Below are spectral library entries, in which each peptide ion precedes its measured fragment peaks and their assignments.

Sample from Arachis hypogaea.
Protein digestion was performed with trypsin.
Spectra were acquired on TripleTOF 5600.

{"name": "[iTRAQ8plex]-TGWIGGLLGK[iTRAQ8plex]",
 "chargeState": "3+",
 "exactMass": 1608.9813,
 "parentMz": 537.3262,
 "mz_values": [130.065,132.081,141.101,143.100,143.109,145.106,147.107,159.092,161.109,163.108,175.122,187.089,201.124,201.184,203.186,205.189,215.120,219.192,221.197,223.200,228.133,290.154,302.146,304.233,305.212,358.206,362.233,380.203,388.243,388.257,390.294,406.253,406.273,416.273,417.294,418.280,418.297,419.257,420.230,434.250,435.275,445.263,450.314,451.315,452.301,462.278,463.251,463.280,480.312,501.303,505.330,507.345,508.337,509.324,520.279,531.277,531.295,532.290,533.308,533.335,533.350,584.371,598.363,598.386,602.376,603.348,605.384,615.396,620.373,621.352,621.380,621.407,621.435,631.359,633.375,648.346,648.381,649.342,649.358,661.346,678.352,734.461,762.416,762.443,762.447,773.490,819.436,819.466,819.486,829.510,848.455,848.496,848.528,848.560,876.462,876.492,961.571,989.531,989.562,989.603],
 "intensity_values": [0.16,0.07,0.08,0.11,0.11,0.17,0.11,0.35,0.05,0.06,0.05,0.07,0.05,0.40,0.14,0.07,0.08,0.35,0.07,0.05,0.09,0.11,0.03,0.04,0.20,0.03,0.10,0.03,0.08,0.07,0.05,0.16,0.03,0.06,0.03,0.09,0.22,0.05,0.04,0.14,0.07,0.10,0.05,0.37,0.03,0.03,0.05,0.43,0.03,0.03,0.04,0.04,1.00,0.06,0.03,0.04,0.04,0.03,0.09,0.03,0.03,0.04,0.04,0.06,0.06,0.04,0.06,0.03,0.04,0.43,0.20,0.11,0.14,0.06,0.03,0.03,0.03,0.03,0.68,0.05,0.10,0.04,0.06,0.03,0.16,0.03,0.05,0.10,0.04,0.05,0.04,0.06,0.07,0.06,0.41,0.39,0.08,0.06,0.14,0.05],
 "ann": ["","","","","","","","imm W","","","","","","","","","","","","","int IGG","","","","tag ion","","","","","","","b1","","y6-NH3²⁺","","","","","","","","b2-H2O","","y1","","","","b2","","","","","y2","","","","","","","","","","","","","","","","","","","","y3","b3-H2O","","","","","b3","","","","","","b4","","","b5","","","","","","y6","","b6","a7","","b7",""]}
Chance of being right: 99%

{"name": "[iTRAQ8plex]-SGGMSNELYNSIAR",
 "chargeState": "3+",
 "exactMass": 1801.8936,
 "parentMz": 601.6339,
 "mz_values": [104.053,110.072,136.076,138.036,141.098,143.100,145.099,145.109,147.111,158.092,159.107,163.102,175.118,198.087,201.182,202.086,203.186,215.111,215.122,216.097,219.193,221.197,232.140,239.106,278.116,304.230,305.211,305.213,314.102,323.223,338.182,345.229,361.154,374.233,376.247,376.261,379.159,392.243,404.279,418.295,446.275,447.323,449.263,451.316,475.310,475.325,478.291,488.291,502.287,506.287,507.273,520.301,531.388,543.287,546.351,560.293,560.320,560.346,561.307,564.276,564.412,566.351,574.383,591.328,603.361,603.388,609.307,609.340,619.348,619.376,621.434,637.331,674.415,706.342,706.373,720.482,723.339,723.370,723.388,724.361,731.432,732.427,732.463,820.386,830.495,831.521,832.508,836.456,836.490,838.401,857.460,858.487,859.466,939.468,950.416,965.473,965.521,967.425,967.443,1080.512],
 "intensity_values": [0.11,0.22,0.92,0.13,0.29,0.20,0.14,0.14,0.22,0.12,0.13,0.12,0.33,0.13,0.78,0.13,0.26,0.14,0.13,0.19,0.54,0.18,0.25,0.11,0.24,0.08,0.12,0.30,0.10,0.14,0.10,0.11,0.21,0.30,0.43,0.07,0.12,0.33,0.09,0.18,0.29,0.12,0.17,0.88,0.22,0.22,0.09,0.09,0.07,1.00,0.08,0.28,0.08,0.23,0.14,0.09,0.39,0.10,0.10,0.18,0.09,0.09,0.07,0.08,0.17,0.24,0.07,0.18,0.10,0.30,0.12,0.36,0.17,0.17,0.22,0.10,0.10,0.62,0.61,0.36,0.36,0.46,0.18,0.09,0.19,0.12,0.14,0.28,0.18,0.24,0.08,0.07,0.10,0.10,0.08,0.08,0.08,0.11,0.37,0.10],
 "ann": ["imm M","","imm Y","","","","","","","y1-NH3","","","y1","","","","","","y4-NH3²⁺","","","","","","","","tag ion","","","","","","","","","","","b1","","","y4","","b2","","","","a3","","","b3","","","","y5-NH3","","","y5","","","","","","","","","","","","","","","b4","","y13²⁺","","","","y6","","b5","","","","b6-H2O","","","","y7","","b6","","","","","b7-NH3","","y8","","b7","b8"]}
Chance of being right: 99%

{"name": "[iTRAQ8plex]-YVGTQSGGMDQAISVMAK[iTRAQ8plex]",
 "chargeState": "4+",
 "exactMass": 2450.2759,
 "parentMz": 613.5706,
 "mz_values": [104.054,110.071,133.063,136.076,139.087,141.066,141.099,143.103,145.100,145.112,147.110,159.113,188.112,199.072,201.183,202.085,203.185,205.191,219.194,221.197,223.205,244.093,269.125,304.168,305.207,305.222,313.116,315.133,340.203,354.203,361.121,375.133,403.167,404.278,418.284,430.145,440.262,440.281,448.156,451.316,452.330,458.163,467.276,468.276,522.354,523.345,523.373,535.311,535.331,539.354,562.338,564.383,564.403,567.342,576.214,584.286,605.328,624.330,624.358,624.379,624.396,629.237,634.384,635.416,635.450,653.389,654.411,681.385,697.427,707.398,707.437,724.424,725.418,735.419,752.453,802.466,802.502,835.460,839.465,839.492,853.442,853.471,940.499,952.585,962.478,979.498,1036.507,1036.539,1036.551,1054.534,1054.543,1054.555,1054.573,1091.537,1091.580,1282.595,1410.641,1463.660,1481.730,1499.703],
 "intensity_values": [0.10,0.07,0.04,0.10,0.04,0.04,0.14,0.13,0.07,0.08,0.11,0.10,0.04,0.04,0.32,0.04,0.12,0.05,0.24,0.11,0.05,0.13,0.05,0.04,0.19,0.10,0.05,0.07,0.04,0.07,0.05,0.04,0.04,0.12,0.04,0.04,0.08,0.13,0.04,0.65,0.04,0.05,0.04,1.00,0.56,0.06,0.04,0.09,0.11,0.06,0.04,0.04,0.13,0.47,0.04,0.04,0.04,0.07,0.26,0.11,0.04,0.06,0.35,0.09,0.04,0.49,0.04,0.04,0.04,0.14,0.04,0.06,0.10,0.05,0.06,0.05,0.04,0.10,0.09,0.29,0.07,0.07,0.04,0.05,0.05,0.04,0.04,0.09,0.04,0.07,0.04,0.05,0.06,0.07,0.05,0.07,0.05,0.04,0.04,0.09],
 "ann": ["imm M","","","imm Y","","","","","","","","","","","","","","","","","","int DQ","","","","","","","","","","int MDQ","","","","","","a1","","y1","","","","b1","y2","","","","","a2","","","","b2","","","","","b3","","","","","","","y3","","","","b4-H2O","","","b4","","y4","","","b5-H2O","","y5","","b5","b6","y6","","b7-H2O","","b8-H2O","","","b8","","","","","b10-H2O","b11-H2O","","","b12"]}
Chance of being right: 99%